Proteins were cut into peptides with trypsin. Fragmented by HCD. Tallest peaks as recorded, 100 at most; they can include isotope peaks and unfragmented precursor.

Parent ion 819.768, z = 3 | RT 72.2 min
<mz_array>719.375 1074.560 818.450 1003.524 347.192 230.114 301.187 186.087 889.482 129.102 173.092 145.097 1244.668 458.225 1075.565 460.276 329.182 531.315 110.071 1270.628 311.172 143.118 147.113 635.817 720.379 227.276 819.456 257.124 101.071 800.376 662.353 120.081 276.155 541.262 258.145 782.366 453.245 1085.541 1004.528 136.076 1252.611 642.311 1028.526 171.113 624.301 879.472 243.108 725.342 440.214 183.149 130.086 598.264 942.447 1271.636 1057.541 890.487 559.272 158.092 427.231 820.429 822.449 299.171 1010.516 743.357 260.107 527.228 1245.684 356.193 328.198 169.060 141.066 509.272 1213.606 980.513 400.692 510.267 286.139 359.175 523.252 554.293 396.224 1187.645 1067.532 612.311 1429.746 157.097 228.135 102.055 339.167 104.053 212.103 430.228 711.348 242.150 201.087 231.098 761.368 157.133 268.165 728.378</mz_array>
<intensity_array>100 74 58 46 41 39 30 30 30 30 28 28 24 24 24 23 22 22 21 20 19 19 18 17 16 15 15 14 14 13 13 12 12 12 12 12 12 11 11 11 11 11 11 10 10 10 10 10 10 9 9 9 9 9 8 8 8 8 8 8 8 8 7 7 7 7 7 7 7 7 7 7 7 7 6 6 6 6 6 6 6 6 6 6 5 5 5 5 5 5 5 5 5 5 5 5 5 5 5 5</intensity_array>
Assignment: TAGVETTTGPLGQGIANAVGMAIAEK - 0.90
Modified residues: none; Formula: C104H177N29O37S; Bonds covered: 20 of 25; Order not shown by the fragments: T1-A2, G9-L11, A18-V19
Annotation:
Q immonium 101.071
E immonium 102.055
M immonium 104.053
y(1)-H2O 129.102
y(1)-NH3 130.086
int(LG-CO) 143.118
a(2) 145.097
y(1) 147.113
int(GV) 157.097
int(GQ-CO) 158.092
int(LG) 171.113
b(2) 173.092
int(GQ) 186.087
int(AE) 201.087
b(3)-H2O 212.103
int(AGV) 228.135
b(3) 230.114
int(ET) 231.098
int(GIA) 242.150
int(GQG) 243.108
int(ANA) 257.124
y(2)-H2O 258.145
int(GMA) 260.107
int(GPL) 268.165
y(2) 276.155
int(GVE) 286.139
int(LGQ) 299.171
a(4) 301.187
b(4)-H2O 311.172
b(4) 329.182
y(3) 347.192
int(LGQG) 356.193
int(AVGM) 359.175
int(PLGQ) 396.224
a(5) 430.228
b(5)-H2O 440.214
int(PLGQG) 453.245
b(5) 458.225
y(4) 460.276
y(5) 531.315
b(6)-H2O 541.262
b(6) 559.272
b(7)-H2O 642.311
y(6) 662.353
y(7) 719.375
y(7) iso1 720.379
b(8)-H2O 743.357
b(8) 761.368
b(9)-H2O 800.376
y(9) 889.482
y(9) iso1 890.487
y(10) 1003.524
y(10) iso1 1004.528
b(11)-H2O 1010.516
b(11) 1028.526
y(11)-NH3 1057.541
b(12)-H2O 1067.532
y(11) 1074.560
y(11) iso1 1075.565
b(12) 1085.541
y(12) 1187.645
b(13) 1213.606
y(13) 1244.668
b(14)-H2O 1252.611
b(14) 1270.628
b(14) iso1 1271.636
y(15) 1429.746